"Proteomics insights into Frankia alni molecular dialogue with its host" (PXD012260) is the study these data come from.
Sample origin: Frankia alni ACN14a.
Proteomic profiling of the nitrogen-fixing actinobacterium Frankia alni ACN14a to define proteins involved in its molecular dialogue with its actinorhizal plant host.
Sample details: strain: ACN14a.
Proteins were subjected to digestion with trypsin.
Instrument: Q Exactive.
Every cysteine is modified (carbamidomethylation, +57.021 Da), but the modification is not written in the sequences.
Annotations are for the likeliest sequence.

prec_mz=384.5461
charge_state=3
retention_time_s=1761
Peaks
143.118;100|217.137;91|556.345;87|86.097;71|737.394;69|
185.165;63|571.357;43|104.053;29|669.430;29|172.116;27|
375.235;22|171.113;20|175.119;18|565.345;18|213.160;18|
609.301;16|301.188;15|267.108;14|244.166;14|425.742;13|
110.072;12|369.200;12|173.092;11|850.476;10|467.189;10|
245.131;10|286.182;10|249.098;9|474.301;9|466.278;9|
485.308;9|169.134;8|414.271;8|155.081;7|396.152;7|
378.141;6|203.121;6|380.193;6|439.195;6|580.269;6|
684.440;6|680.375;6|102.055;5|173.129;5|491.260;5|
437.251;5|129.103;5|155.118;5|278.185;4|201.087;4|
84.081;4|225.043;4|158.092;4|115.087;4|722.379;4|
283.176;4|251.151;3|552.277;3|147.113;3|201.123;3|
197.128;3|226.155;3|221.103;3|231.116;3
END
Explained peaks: 147.113: y1 +K, 466.278: y3 +YR, 565.345: y4 +V, 283.176: y4++, 680.375: y5 +D, 737.394: y6 +G, 369.200: y6++, 850.476: y7 +I, 425.742: y7++, 491.260: y8++ +M, 171.113: b2 +AV, 129.103: y1-H2O, 143.118: a2, 84.081: imm(K-NH3), 86.097: imm(L/I), 104.053: imm(M)
Sequence: AVMIGDVYRK
Estimated confidence: 0.99
Elemental formula: C51H86N14O14S | Theoretical neutral mass: 1150.6169 Da | Matched intensity: 36% | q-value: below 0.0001 | Precursor neutral mass: 1150.616 Da | Order not fixed by the main ion series: A1-V2, Y8-R9
Likely also present: VLAALGPK/2 at m/z 384.75, with 213.160: b2, 244.166: y2, 301.188: y3, 414.271: y4, 485.308: y5, 556.345: y6, 669.430: y7